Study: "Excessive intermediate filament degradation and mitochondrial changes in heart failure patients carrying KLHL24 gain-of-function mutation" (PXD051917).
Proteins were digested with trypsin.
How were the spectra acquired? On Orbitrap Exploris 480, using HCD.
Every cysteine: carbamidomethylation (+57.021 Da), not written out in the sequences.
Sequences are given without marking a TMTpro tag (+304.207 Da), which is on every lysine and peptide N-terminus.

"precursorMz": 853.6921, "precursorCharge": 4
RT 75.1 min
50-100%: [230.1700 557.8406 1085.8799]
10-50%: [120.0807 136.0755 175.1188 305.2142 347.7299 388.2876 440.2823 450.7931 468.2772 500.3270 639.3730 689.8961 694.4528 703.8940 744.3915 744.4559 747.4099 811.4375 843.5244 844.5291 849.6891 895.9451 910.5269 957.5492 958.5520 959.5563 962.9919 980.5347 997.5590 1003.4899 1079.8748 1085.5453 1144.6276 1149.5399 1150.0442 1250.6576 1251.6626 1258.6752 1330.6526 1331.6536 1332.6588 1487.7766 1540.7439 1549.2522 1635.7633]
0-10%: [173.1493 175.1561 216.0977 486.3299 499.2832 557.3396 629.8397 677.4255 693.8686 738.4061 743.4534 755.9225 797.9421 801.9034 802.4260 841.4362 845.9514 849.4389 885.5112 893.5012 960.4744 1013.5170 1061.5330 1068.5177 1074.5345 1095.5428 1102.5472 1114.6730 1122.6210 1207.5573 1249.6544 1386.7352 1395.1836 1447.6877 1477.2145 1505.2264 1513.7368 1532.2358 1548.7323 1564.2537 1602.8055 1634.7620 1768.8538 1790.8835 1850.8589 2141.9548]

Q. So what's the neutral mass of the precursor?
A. That works out to 3410.739 Da: (m/z − 1.00728) × 4.

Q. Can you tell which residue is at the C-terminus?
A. Arginine, R.

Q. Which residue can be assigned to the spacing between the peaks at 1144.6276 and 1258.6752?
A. A difference of 114.0476 is observed; it matches asparagine (N), residue mass 114.0429.

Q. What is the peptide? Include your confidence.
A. YKVDYESQSTDTQNFSSESKR (confident)

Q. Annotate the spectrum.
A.
120.0807,immonium F
136.0755,immonium Y
175.1188,y1
216.0977,internal SQ
305.2142,tag ion
347.7299,y3^2
440.2823,a1
450.7931,b2^2
468.2772,b1
499.2832,y6^2
500.3270,b3^2
557.8406,b4^2
629.8397,y8^2
639.3730,b5^2
677.4255,y3-NH3
693.8686,y9^2
694.4528,y3
703.8940,b6^2
738.4061,b7-H2O^2
744.3915,y10^2
747.4099,b7^2
801.9034,y11^2
802.4260,b8-H2O^2
811.4375,b8^2
845.9514,b9-H2O^2
849.4389,precursor-NH3^4
849.6891,precursor-NH3^4 13C
893.5012,y5-NH3
895.9451,y13^2
910.5269,y5
962.9919,b11^2
980.5347,y6-NH3
997.5590,y6
1003.4899,y15^2
1013.5170,b12^2
1079.8748,b20^3
1114.6730,b4
1144.6276,y7
1149.5399,y17^2
1150.0442,y17^2 13C
1258.6752,y8
1386.7352,y9
1487.7766,y10
1602.8055,y11
1790.8835,y13

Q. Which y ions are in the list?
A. y1, y3, y5, y6, y7, y8, y9, y10, y11, y13, y15 and y17.

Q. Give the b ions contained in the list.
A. b1, b2, b3, b4, b5, b6, b7, b8, b11, b12 and b20.

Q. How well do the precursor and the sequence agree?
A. The calculated m/z comes out at 853.6926, for an error of -0.6 ppm.

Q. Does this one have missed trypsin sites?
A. Missed sites: 2, after K2 and K20.